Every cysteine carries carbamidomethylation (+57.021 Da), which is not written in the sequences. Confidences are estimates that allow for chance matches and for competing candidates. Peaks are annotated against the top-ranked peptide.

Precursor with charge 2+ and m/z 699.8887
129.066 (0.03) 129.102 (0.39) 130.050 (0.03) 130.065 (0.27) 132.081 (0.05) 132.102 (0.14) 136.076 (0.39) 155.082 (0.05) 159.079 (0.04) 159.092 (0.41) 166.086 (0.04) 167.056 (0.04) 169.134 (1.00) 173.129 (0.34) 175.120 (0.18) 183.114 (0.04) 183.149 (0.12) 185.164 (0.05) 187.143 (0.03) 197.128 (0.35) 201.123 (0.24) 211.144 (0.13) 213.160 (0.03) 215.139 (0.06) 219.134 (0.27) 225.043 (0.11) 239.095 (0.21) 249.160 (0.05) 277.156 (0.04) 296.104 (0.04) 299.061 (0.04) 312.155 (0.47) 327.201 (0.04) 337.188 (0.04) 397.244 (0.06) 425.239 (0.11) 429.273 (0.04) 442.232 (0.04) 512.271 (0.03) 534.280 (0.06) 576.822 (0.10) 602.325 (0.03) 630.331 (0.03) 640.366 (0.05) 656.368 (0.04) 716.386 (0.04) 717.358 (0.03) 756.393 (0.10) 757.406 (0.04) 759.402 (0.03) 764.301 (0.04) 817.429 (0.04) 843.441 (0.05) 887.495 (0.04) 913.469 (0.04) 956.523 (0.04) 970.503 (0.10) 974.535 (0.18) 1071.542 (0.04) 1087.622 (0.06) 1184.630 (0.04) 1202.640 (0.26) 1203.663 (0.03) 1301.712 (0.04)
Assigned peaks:
a2	169.134
b3	312.155
immonium W	159.092
b2	197.128
y2	219.134
y11	1202.640
y2-H2O	201.123
y9	974.535
y1	132.102
int(PL)	211.144
int(PL-CO)	183.149
b4	425.239
b9	970.503
y10	1087.622
a4	397.244
b10++	534.280
b6	640.366
int(GP)	155.082
y11-H2O	1184.630
y8	887.495
b8	913.469
y12	1301.712
y9-H2O	956.523
y4	429.273
b5	512.271
y7	759.402
Peptide call: PVDLSKWSGPLSL, 99%
PTMs: none; Calculated mass: 1397.7555 Da; Precursor error: +5.3 ppm; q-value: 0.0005; Protein: Phosphatidylethanolamine-binding protein 1 (PEBP1, P30086); Residues: 2-14; Species: Homo sapiens; Observed mass: 1397.763 Da; Specificity: one end was not made by the enzyme

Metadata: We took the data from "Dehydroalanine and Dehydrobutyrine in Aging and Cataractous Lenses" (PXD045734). This one is from Homo sapiens. Sample details: material: lens fiber cells; extract: urea-insoluble fraction; lens region: outer nucleus. The enzyme used for digestion was trypsin. Instrument used: Q Exactive. Fragmentation used: HCD.